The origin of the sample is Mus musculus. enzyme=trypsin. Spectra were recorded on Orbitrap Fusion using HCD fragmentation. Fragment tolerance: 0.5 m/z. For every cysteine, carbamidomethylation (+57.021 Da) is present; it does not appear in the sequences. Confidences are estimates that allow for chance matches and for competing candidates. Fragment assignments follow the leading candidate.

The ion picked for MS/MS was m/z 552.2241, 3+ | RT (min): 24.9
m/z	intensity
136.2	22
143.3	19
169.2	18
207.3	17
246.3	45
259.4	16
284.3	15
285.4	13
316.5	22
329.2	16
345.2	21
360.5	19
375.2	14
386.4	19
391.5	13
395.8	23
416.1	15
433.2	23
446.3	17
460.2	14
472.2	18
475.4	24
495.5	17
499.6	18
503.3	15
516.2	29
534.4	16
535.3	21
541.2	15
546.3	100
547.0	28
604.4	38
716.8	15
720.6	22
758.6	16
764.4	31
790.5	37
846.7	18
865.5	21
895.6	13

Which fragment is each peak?
prec-H2O 3+ = 546.3, y2 = 246.3, y5 = 604.4, b8 = 790.5, y6 = 764.4, y4 = 475.4, y7 2+ = 433.2, b8 2+ = 395.8, y7 = 865.5, b4 = 386.4, b7 2+ = 360.5, b9 2+ = 446.3, b3 = 329.2

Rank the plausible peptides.
CPAGFEGATCENDAR
Confidence: 99%
Next best: none found

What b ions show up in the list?
b3, b4, b7, b8 and b9.